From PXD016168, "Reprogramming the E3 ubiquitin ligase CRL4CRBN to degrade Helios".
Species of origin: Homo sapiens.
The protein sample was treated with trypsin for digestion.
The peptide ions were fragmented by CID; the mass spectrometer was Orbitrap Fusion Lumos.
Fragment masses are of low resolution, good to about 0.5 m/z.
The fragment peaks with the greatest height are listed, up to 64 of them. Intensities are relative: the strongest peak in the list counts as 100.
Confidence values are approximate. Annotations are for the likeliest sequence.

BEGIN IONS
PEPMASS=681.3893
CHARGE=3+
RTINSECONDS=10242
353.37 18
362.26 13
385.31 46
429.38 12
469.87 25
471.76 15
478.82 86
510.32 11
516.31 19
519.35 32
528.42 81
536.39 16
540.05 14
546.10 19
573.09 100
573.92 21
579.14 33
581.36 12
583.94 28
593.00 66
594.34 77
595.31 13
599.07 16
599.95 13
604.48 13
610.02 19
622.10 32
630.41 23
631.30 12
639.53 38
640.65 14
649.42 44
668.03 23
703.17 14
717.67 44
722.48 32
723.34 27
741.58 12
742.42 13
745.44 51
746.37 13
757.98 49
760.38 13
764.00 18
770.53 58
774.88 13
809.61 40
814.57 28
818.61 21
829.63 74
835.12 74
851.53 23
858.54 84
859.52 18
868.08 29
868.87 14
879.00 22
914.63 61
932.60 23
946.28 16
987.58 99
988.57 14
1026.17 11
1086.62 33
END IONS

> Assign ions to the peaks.
385.31,y3
516.31,y4
630.41,y5
745.44,y6
858.54,y7
987.58,y8
1086.62,y9
722.48,y10^2
757.98,y11^2
814.57,y12^2
879.00,y13^2
914.63,y14^2
478.82,b7^2
593.00,b9^2
649.42,b10^2
764.00,b12^2
829.63,b13^2
510.32,b5-18
581.36,b6-18
583.94,b9-18^2
528.42,b8^2 or b5
631.30,y5 M+1
746.37,y6 M+1
859.52,y7 M+1
988.57,y8 M+1

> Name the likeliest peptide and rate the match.
TLAEIAK(+229.16)VELDNMPLR
Estimated probability: 0.99

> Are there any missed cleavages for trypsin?
The number of missed sites is 1: after K7.

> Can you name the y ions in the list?
y3, y4, y5, y6, y7, y8, y9, y10, y11, y12, y13 and y14.

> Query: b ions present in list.
b7, b9, b10, b12 and b13.